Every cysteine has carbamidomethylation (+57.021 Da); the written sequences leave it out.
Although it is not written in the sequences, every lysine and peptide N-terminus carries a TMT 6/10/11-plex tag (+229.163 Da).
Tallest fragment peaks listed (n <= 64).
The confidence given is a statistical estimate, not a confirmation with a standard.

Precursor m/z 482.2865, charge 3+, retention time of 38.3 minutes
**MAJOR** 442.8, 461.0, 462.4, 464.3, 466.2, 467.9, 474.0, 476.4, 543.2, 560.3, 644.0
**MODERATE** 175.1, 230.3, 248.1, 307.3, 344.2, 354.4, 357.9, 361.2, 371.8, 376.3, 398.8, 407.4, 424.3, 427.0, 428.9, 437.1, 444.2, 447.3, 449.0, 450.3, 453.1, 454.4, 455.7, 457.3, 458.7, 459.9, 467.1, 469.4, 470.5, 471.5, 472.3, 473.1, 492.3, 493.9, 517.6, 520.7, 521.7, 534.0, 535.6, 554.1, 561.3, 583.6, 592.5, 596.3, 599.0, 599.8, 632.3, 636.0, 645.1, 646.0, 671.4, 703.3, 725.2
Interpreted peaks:
y1 +R 175.1
y3 +VS 361.2
y4 +T 462.4
y6 +AV 632.3
y7 +A 703.3
y9^2 +NE 474.0
b3^2 +RLN 307.3
b4^2 +E 371.8
b5^2 +A 407.4
b6^2 +A 442.8
b7^2 +V 492.3
b8^2 +T 543.2
b9^2 +V 592.5
b10^2 +S 636.0
y4-18 444.2
b3-17 596.3
p-18^3 476.4
Top candidate: RLNEAAVTVSR, confident
Mods: only the fixed ones
Calculated mass: 1443.8361 Da
Precursor mass error: +1.1 ppm
Matched intensity: 32%
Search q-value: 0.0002
Protein: Cyclin-D1-binding protein 1 (CCNDBP1, O95273)
Organism: Homo sapiens
Precursor neutral mass: 1443.838 Da
Order not fixed by the main ion series: R1-L2

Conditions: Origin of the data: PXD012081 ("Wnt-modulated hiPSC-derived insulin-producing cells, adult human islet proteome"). Species: Homo sapiens. Conditions of this sample: run type: fraction series; material: hiPSC-derived pancreatic endocrine cells and adult pancreatic islets (mixed in TMT pool); extract: basic pH reversed-phase peptide fraction. The proteins were cleaved with trypsin. Acquisition details: instrument Orbitrap Fusion, fragmentation CID. Fragments were measured at unit resolution, so match them within 0.5 m/z.